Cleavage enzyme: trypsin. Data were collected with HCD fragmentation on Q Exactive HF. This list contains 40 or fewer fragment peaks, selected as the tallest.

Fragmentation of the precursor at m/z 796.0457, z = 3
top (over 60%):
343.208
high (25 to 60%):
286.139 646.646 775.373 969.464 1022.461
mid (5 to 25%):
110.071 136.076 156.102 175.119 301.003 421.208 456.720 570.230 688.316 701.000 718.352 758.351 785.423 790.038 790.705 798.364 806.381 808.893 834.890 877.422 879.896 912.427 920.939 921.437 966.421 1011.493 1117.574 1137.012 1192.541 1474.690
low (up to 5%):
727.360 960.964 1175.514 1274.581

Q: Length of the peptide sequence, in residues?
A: The peptide is 20 residues long.

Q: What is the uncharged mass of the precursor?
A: 2385.115 Da [(m/z − 1.00728) × 3].

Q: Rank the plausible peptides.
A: IGDYPSHYNQK[Lactyl]VHGPYDPAR [very likely, 90%]

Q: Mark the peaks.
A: 343.208 [y3], 969.464 [y16²⁺], 1022.461 [b17²⁺], 775.373 [y7], 286.139 [b3], 701.000 [y17³⁺], 456.720 [y8²⁺], 110.071 [imm(H)], 175.119 [y1], 912.427 [y8], 718.352 [y6], 758.351 [y7-NH3], 806.381 [b13²⁺], 877.422 [y14²⁺], 808.893 [y13²⁺], 1474.690 [b12], 136.076 [imm(Y)], 921.437 [y15²⁺ iso1], 1137.012 [y19²⁺], 790.038 [precursor-H2O³⁺], 920.939 [y15²⁺], 688.316 [b11²⁺], 1011.493 [y9], 834.890 [b14²⁺], 727.360 [y12²⁺], 1175.514 [b10]